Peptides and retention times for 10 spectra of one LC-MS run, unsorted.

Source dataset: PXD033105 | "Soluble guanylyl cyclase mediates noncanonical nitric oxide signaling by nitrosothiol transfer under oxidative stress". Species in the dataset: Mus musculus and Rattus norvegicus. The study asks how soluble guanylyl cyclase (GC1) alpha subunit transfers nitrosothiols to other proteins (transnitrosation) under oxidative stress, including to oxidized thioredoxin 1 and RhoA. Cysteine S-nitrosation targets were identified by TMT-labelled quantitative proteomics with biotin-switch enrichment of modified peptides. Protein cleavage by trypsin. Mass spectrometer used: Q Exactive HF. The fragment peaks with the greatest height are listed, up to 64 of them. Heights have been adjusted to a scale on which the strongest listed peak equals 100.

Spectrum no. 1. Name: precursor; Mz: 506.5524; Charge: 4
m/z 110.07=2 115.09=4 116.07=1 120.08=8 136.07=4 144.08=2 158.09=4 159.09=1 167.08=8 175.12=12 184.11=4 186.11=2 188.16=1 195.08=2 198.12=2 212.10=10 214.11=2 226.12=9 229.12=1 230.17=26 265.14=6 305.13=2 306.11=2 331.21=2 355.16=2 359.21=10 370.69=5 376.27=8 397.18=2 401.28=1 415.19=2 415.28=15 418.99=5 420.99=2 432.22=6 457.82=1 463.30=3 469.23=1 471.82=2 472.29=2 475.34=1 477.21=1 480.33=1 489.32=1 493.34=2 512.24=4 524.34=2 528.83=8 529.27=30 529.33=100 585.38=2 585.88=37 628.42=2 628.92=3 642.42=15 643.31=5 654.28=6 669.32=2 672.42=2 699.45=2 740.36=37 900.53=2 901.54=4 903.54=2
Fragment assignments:
- 158.09: y(1)-NH3
- 175.12: y(1)
- 184.11: int(PN-CO)
- 198.12: int(PQ-CO)
- 212.10: int(PN)
- 226.12: int(PQ)
- 229.12: int(ID)
- 230.17: whole tag
- 265.14: y(4)^2
- 331.21: a(1)
- 355.16: int(PQE)
- 359.21: b(1)
- 370.69: y(6)^2
- 415.19: y(3)-NH3
- 415.28: b(3)^2
- 432.22: y(3)
- 463.30: b(4)-NH3^2
- 471.82: b(4)^2
- 472.29: b(2)
- 512.24: y(4)-NH3
- 529.27: y(4)
- 529.33: b(5)^2
- 585.88: b(6)^2
- 642.42: b(7)^2
- 643.31: y(5)
- 699.45: int(LK[+229.1629]ID)
- 740.36: y(6)
Sequences that fit:
  [+229.1629]-ELK[+229.1629]IDIIPNPQER (99%)
Elution time: 152.3 minutes

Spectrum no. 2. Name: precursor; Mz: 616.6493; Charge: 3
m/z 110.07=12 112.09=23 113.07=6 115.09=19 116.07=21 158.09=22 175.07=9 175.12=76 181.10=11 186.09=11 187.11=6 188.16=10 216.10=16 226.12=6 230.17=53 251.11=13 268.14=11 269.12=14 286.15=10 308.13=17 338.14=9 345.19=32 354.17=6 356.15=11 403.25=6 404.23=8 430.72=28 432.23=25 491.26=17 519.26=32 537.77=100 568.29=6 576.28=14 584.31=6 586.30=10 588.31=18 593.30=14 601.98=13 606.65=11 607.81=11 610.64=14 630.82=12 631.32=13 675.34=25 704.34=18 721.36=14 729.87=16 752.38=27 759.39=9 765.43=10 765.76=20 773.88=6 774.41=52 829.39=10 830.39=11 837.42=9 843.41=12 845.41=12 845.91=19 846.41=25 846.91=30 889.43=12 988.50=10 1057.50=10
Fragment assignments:
- 112.09: Imm-R-NH3
- 158.09: y(1)-NH3
- 175.07: int(SS)
- 175.12: y(1)
- 186.09: int(GQ)
- 187.11: int(VS)
- 216.10: int(SQ)
- 230.17: whole tag
- 286.15: y(2)-NH3
- 345.19: b(1)
- 404.23: a(2)
- 430.72: b(6)^2
- 432.23: b(2)
- 519.26: b(3)
- 537.77: b(8)^2
- 576.28: b(4)
- 588.31: y(5)
- 610.64: parent-H2O^3
- 630.82: b(10)^2
- 631.32: b(10)^2 isotope
- 675.34: y(6)
- 704.34: b(5)
- 729.87: b(12)^2
- 752.38: y(14)^2
- 774.41: y(7)
- 837.42: b(14)^2
- 843.41: b(6)-NH3
- 889.43: y(8)
- 988.50: y(9)
- 1057.50: b(8)-NH3
Sequences that fit:
  [+229.1629]-DSSGQRVDVSPTSQR (99%)
Elution time: 55.2 minutes

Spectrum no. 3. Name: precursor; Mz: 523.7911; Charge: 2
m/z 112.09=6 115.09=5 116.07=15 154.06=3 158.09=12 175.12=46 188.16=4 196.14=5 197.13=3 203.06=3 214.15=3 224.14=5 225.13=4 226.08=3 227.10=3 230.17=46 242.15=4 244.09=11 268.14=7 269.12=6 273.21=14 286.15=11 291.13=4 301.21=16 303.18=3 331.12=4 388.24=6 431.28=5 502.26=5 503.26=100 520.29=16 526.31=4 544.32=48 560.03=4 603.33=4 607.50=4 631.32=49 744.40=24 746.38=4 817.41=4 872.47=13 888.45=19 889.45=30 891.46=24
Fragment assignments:
- 112.09: Imm-R-NH3
- 158.09: y(1)-NH3
- 175.12: y(1)
- 203.06: int(SD)
- 214.15: int(QL-CO)
- 230.17: whole tag
- 242.15: int(QL)
- 244.09: int(DQ)
- 273.21: a(1)
- 286.15: y(2)-NH3
- 301.21: b(1)
- 303.18: y(2)
- 331.12: int(SDQ)
- 388.24: b(2)
- 503.26: b(3)
- 526.31: y(4)-H2O
- 544.32: y(4)
- 603.33: a(4)
- 631.32: b(4)
- 744.40: b(5)
- 746.38: y(6)
- 872.47: b(6)
Sequences that fit:
  [+229.1629]-ASDQLQR (98%)
Elution time: 46.9 minutes

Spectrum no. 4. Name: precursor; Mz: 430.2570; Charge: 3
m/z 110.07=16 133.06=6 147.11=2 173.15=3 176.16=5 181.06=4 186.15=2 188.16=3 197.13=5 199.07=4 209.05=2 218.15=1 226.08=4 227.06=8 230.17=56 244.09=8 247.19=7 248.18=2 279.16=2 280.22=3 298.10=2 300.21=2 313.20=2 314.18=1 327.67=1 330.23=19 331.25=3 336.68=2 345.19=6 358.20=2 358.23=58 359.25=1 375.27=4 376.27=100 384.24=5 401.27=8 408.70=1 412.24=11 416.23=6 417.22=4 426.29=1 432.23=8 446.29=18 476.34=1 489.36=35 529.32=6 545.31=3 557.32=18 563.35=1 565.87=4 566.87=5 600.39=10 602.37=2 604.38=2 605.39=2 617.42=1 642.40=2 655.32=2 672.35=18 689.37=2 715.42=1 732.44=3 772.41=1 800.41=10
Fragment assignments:
- 230.17: whole tag
- 244.09: int(QD)
- 330.23: a(1)
- 358.23: b(1)
- 359.25: y(1)-NH3
- 376.27: y(1)
- 401.27: a(2)
- 412.24: b(2)-NH3
- 489.36: y(2)
- 557.32: b(3)
- 600.39: y(3)-NH3
- 617.42: y(3)
- 655.32: b(4)-NH3
- 672.35: b(4)
- 715.42: y(4)-NH3
- 732.44: y(4)
- 772.41: a(5)
- 800.41: b(5)
Sequences that fit:
  [+229.1629]-QAQDQIK[+229.1629] (98%)
Elution time: 66.9 minutes

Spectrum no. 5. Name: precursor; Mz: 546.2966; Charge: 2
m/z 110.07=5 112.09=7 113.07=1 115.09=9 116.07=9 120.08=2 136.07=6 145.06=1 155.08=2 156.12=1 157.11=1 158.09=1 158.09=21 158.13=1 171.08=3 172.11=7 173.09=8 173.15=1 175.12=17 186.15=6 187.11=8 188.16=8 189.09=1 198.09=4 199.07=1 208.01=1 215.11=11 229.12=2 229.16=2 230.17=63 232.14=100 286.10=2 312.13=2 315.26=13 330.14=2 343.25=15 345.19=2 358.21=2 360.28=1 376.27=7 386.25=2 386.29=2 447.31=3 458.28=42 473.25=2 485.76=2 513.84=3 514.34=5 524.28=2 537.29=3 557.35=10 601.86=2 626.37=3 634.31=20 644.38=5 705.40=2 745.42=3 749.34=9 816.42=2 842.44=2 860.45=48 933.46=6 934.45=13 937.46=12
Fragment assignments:
- 112.09: Imm-R-NH3
- 157.11: y(1)-H2O
- 158.09: y(1)-NH3
- 171.08: int(ST-H2O)
- 175.12: y(1)
- 187.11: int(VS)
- 189.09: int(ST)
- 215.11: y(2)-NH3
- 230.17: whole tag
- 232.14: y(2)
- 315.26: a(1)
- 330.14: y(3)-NH3
- 343.25: b(1)
- 458.28: b(2)
- 537.29: parent-H2O^2
- 557.35: b(3)
- 626.37: b(4)-H2O
- 634.31: y(6)
- 644.38: b(4)
- 745.42: b(5)
- 749.34: y(7)
- 842.44: b(6)-H2O
- 860.45: b(6)
Sequences that fit:
  [+229.1629]-IDVSTDGR (99%)
Elution time: 85.7 minutes

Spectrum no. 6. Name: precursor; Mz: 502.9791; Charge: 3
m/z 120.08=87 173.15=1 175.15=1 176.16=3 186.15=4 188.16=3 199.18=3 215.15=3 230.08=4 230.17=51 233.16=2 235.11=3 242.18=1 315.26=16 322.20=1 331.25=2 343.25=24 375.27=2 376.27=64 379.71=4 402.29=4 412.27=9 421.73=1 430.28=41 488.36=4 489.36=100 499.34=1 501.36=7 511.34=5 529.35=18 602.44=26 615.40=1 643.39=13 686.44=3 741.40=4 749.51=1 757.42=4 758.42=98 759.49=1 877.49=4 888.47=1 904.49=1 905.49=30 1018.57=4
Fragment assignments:
- 120.08: Imm-F
- 230.08: int(ND)
- 230.17: whole tag
- 315.26: a(1)
- 343.25: b(1)
- 376.27: y(1)
- 402.29: a(2)
- 412.27: b(2)-H2O
- 430.28: b(2)
- 489.36: y(2)
- 501.36: a(3)
- 511.34: b(3)-H2O
- 529.35: b(3)
- 602.44: y(3)
- 615.40: a(4)
- 643.39: b(4)
- 741.40: b(5)-NH3
- 749.51: y(4)
- 758.42: b(5)
- 877.49: a(6)
- 888.47: b(6)-NH3
- 905.49: b(6)
- 1018.57: b(7)
Sequences that fit:
  [+229.1629]-ISVNDFIIK[+229.1629] (99%)
Elution time: 168.0 minutes

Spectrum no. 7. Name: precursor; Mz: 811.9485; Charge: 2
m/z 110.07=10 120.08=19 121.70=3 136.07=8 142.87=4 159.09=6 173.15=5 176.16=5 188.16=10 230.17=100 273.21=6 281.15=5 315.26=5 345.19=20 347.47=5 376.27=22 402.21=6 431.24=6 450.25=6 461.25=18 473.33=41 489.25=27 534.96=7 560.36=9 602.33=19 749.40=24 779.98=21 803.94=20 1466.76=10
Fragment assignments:
- 120.08: Imm-F
- 159.09: Imm-W
- 230.17: whole tag
- 345.19: b(1)
- 376.27: y(1)
- 402.21: b(2)
- 461.25: a(3)
- 473.33: y(2)
- 489.25: b(3)
- 560.36: y(3)
- 602.33: b(4)
- 749.40: b(5)
Sequences that fit:
  [+229.1629]-DGSLFWQSPK[+229.1629] (99%)
Elution time: 161.6 minutes

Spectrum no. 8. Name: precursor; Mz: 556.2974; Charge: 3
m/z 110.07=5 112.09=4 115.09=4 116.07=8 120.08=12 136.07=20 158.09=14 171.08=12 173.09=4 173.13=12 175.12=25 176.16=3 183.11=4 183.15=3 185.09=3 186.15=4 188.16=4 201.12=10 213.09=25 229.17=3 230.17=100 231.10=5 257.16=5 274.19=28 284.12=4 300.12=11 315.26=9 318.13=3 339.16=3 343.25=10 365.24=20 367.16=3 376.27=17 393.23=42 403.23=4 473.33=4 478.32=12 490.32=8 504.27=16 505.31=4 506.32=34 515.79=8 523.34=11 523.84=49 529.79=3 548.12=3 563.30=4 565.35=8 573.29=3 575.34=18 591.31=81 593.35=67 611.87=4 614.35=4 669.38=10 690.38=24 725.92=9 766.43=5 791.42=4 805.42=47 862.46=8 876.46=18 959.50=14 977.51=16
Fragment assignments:
- 112.09: Imm-R-NH3
- 136.07: Imm-Y
- 158.09: y(1)-NH3
- 173.09: int(AT)
- 173.13: int(LS-CO)
- 175.12: y(1)
- 183.11: int(LS-H2O)
- 185.09: int(SP)
- 201.12: int(LS)
- 213.09: int(PD)
- 230.17: whole tag
- 231.10: int(TE)
- 257.16: y(2)-NH3
- 274.19: y(2)
- 284.12: int(PDA)
- 300.12: int(SPD)
- 318.13: int(STE)
- 365.24: a(1)
- 393.23: b(1)
- 403.23: y(3)
- 478.32: a(2)
- 504.27: y(4)
- 506.32: b(2)
- 565.35: a(3)
- 573.29: y(5)-H2O
- 575.34: b(3)-H2O
- 591.31: y(5)
- 593.35: b(3)
- 690.38: y(6)
- 791.42: y(7)
- 805.42: b(5)
- 862.46: y(8)
- 876.46: b(6)
- 959.50: b(7)-H2O
- 977.51: b(7)
Sequences that fit:
  [+229.1629]-YLSPDATVSTEVR (99%)
Elution time: 127.8 minutes

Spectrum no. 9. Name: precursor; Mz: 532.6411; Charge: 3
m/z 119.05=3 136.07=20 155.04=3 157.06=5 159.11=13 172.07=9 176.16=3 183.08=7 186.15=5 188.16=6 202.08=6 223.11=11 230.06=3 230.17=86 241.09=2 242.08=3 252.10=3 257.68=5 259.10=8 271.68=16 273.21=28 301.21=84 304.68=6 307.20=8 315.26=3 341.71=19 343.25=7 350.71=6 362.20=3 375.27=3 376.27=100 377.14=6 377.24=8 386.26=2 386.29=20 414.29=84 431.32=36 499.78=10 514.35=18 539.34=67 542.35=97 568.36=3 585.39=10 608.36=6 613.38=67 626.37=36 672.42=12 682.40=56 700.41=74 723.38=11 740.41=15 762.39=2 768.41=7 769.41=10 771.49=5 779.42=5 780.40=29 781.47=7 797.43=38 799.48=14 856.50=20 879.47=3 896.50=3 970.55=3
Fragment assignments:
- 136.07: Imm-Y
- 172.07: int(GN)
- 202.08: int(NS)
- 230.17: whole tag
- 241.09: int(GNS-H2O)
- 259.10: int(GNS)
- 273.21: a(1)
- 301.21: b(1)
- 304.68: y(3)-H2O^2
- 362.20: y(4)-NH3^2
- 376.27: y(1)
- 386.29: a(2)
- 414.29: b(2)
- 514.35: a(3)
- 539.34: y(2)
- 542.35: b(3)
- 585.39: a(4)
- 608.36: y(3)-H2O
- 613.38: b(4)
- 626.37: y(3)
- 672.42: a(5)
- 682.40: b(5)-H2O
- 700.41: b(5)
- 723.38: y(4)-NH3
- 740.41: y(4)
- 771.49: a(6)
- 779.42: y(5)-H2O
- 780.40: y(5)-NH3
- 781.47: b(6)-H2O
- 797.43: y(5)
- 799.48: b(6)
- 856.50: b(7)
- 879.47: y(6)-NH3
- 896.50: y(6)
- 970.55: b(8)
Sequences that fit:
  [+229.1629]-ALQASVGNSYK[+229.1629] (99%)
Elution time: 109.4 minutes

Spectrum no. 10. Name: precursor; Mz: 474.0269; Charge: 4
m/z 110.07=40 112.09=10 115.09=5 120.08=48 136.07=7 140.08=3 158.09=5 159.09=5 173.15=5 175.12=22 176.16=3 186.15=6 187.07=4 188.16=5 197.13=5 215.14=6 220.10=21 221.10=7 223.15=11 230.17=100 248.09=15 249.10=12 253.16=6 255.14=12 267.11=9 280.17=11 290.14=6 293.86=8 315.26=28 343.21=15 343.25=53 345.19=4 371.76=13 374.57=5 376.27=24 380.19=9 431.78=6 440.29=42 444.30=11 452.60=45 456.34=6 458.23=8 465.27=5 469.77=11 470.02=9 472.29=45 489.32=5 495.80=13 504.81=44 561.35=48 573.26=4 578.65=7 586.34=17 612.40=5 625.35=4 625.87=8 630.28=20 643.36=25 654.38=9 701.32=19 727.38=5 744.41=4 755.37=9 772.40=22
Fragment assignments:
- 110.07: Imm-H
- 112.09: Imm-R-NH3
- 187.07: int(GE)
- 230.17: whole tag
- 249.10: int(EH-H2O)
- 267.11: int(EH)
- 293.86: y(5)^3
- 315.26: a(1)
- 343.25: b(1)
- 371.76: y(4)^2
- 374.57: y(7)^3
- 376.27: y(1)
- 380.19: int(LEH)
- 431.78: y(5)-NH3^2
- 440.29: y(5)^2
- 444.30: a(2)
- 469.77: parent-NH3^4
- 470.02: parent-NH3^4 isotope
- 472.29: b(2)
- 495.80: y(6)-H2O^2
- 504.81: y(6)^2
- 561.35: y(7)^2
- 586.34: b(3)
- 612.40: y(3)-NH3
- 625.35: b(4)-H2O
- 625.87: y(8)^2
- 643.36: b(4)
- 654.38: y(9)^2
- 744.41: a(5)
- 755.37: b(5)-NH3
- 772.40: b(5)
Sequences that fit:
  [+229.1629]-LENGELEHIRPK[+229.1629] (99%)
Elution time: 102.8 minutes